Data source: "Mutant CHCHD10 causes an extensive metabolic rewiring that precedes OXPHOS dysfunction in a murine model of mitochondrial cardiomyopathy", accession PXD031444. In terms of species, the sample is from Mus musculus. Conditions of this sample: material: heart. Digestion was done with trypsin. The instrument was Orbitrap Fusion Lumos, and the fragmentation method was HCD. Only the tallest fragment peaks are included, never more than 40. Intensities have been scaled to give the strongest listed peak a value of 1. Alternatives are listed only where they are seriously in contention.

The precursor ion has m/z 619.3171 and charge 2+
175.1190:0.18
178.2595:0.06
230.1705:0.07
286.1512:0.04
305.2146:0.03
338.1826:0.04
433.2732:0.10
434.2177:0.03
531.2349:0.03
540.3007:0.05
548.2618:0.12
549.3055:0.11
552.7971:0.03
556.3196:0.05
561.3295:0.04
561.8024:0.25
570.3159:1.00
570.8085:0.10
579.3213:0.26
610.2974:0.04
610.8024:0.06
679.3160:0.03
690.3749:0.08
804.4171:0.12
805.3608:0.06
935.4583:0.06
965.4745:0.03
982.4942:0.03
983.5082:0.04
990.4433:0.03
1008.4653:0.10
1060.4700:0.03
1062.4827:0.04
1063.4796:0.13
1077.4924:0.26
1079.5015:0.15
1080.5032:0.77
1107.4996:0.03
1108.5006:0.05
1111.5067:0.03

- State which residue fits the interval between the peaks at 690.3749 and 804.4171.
  The match is asparagine (N): gap 114.0422, residue mass 114.0429.

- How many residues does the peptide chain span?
  The peptide is 7 residues long.

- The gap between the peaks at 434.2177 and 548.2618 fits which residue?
  Gap: 114.0441 | Match: asparagine (N) | Residue mass: 114.0429

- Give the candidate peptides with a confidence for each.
  [TMTpro]-QQENMQR
Confidence: 99%
Not ruled out: none found

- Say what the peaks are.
  175.1190 (y1); 286.1512 (y2-NH3); 305.2146 (whole tag); 433.2732 (b1); 434.2177 (y3); 531.2349 (y4-NH3); 548.2618 (y4); 561.3295 (b2); 610.8024 (parent-NH3(2+)); 690.3749 (b3); 804.4171 (b4); 805.3608 (y6); 935.4583 (b5)